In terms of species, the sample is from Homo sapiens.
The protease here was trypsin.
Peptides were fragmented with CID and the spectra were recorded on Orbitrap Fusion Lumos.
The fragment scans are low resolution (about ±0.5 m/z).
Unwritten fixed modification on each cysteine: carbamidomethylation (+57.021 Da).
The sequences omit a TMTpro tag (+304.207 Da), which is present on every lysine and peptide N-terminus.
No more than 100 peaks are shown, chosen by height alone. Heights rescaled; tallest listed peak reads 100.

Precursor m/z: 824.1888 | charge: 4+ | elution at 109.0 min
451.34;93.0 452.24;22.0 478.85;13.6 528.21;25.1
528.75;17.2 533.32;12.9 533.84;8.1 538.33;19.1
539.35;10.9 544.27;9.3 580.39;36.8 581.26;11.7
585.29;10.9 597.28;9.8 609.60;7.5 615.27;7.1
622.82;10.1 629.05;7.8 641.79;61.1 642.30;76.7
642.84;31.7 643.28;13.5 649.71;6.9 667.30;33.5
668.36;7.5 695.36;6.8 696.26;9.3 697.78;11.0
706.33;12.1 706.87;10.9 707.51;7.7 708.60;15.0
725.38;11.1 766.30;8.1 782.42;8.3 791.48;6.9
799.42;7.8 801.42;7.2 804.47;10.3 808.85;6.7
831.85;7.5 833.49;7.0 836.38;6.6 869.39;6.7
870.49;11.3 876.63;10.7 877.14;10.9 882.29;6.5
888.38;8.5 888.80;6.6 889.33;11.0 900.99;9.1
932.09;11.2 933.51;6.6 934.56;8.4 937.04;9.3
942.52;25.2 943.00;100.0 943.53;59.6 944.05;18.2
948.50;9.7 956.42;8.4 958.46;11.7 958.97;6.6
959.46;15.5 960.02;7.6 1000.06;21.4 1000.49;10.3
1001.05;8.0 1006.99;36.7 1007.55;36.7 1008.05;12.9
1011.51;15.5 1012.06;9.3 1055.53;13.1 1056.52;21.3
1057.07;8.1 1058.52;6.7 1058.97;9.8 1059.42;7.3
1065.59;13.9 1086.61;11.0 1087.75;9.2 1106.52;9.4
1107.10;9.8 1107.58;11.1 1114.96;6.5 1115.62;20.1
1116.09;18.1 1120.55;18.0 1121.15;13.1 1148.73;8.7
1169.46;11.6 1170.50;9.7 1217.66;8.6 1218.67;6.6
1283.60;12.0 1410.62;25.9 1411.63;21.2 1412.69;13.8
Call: DDCFNVNIQPPVGELLLPVAMSEK
How sure: highly likely
Runners-up: nothing close
Mods: only the fixed ones; Calculated mass: 3292.7333 Da; Mass error: -2.2 ppm; Explained intensity: 33%; Cleavages seen: 11 of 23; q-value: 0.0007; Organism: Homo sapiens; Precursor neutral mass: 3292.726 Da; Residues the ladder does not order: D1-C3, F4-N5, P10-L16, P18-V19, A20-S22
Explained peaks: [(943.00, "y(15)^2"), (451.34, "y(1)"), (641.79, "b(8)^2"), (580.39, "y(2)"), (1006.99, "y(16)^2"), (667.30, "y(3) or a(3)"), (1410.62, "b(9)"), (452.24, "y(1) M+1"), (1411.63, "b(9) M+1"), (1065.59, "y(7)"), (1055.53, "b(6)"), (581.26, "y(2) M+1"), (1169.46, "b(7)"), (1170.50, "b(7) M+1"), (956.42, "b(5)"), (695.36, "b(3)"), (869.39, "y(5)"), (1058.52, "b(16)^2"), (933.51, "y(15)-18^2")]